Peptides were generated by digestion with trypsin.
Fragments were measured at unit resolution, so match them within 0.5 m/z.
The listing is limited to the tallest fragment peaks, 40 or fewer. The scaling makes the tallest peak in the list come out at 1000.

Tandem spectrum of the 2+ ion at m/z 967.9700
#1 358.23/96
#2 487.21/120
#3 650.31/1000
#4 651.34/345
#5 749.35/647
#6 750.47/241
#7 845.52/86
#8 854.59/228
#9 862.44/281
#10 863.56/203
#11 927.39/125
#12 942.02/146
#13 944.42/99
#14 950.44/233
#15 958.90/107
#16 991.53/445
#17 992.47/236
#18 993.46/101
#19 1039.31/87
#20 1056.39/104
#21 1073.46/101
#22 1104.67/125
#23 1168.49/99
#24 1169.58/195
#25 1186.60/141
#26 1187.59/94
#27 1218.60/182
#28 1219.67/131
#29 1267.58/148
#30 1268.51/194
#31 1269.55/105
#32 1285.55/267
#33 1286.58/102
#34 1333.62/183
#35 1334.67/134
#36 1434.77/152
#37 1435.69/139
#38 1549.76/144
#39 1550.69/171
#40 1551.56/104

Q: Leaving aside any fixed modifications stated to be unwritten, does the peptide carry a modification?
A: Nope.

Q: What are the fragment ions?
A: 650.31 -> y5, 749.35 -> y6, 991.53 -> y8, 651.34 -> y5 isotope, 862.44 -> y7, 1285.55 -> b12, 750.47 -> y6 isotope, 992.47 -> y8 isotope, 854.59 -> y15^2+, 1169.58 -> b11-17, 1268.51 -> b12-17, 1333.62 -> y11, 1218.60 -> y10, 1550.69 -> y13 isotope, 1434.77 -> y12, 1267.58 -> b12-18, 1549.76 -> y13, 1186.60 -> b11, 1435.69 -> y12 isotope, 1334.67 -> y11 isotope, 1219.67 -> y10 isotope, 927.39 -> b9-17, 1104.67 -> y9, 487.21 -> y4, 958.90 -> prec-18^2+, 1269.55 -> b12-17 isotope, 1056.39 -> b10-17, 1286.58 -> b12 isotope, 1073.46 -> b10, 1168.49 -> b11-18, 944.42 -> b9, 358.23 -> y3, 1187.59 -> b11 isotope, 845.52 -> y7-17 or y15-18^2+

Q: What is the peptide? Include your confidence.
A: LNSADTDNLEIVYENPK (confident, 99%)

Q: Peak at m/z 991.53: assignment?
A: The peak at m/z 991.53 belongs to y8, i.e. the last 8 residues (EIVYENPK), charge 1+.

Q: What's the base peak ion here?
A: Assignment for m/z 650.31: y5, i.e. the last 5 residues (YENPK), charge 1+.

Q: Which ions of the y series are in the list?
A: y3, y4, y5, y6, y7, y8, y9, y10, y11, y12, y13 and y15.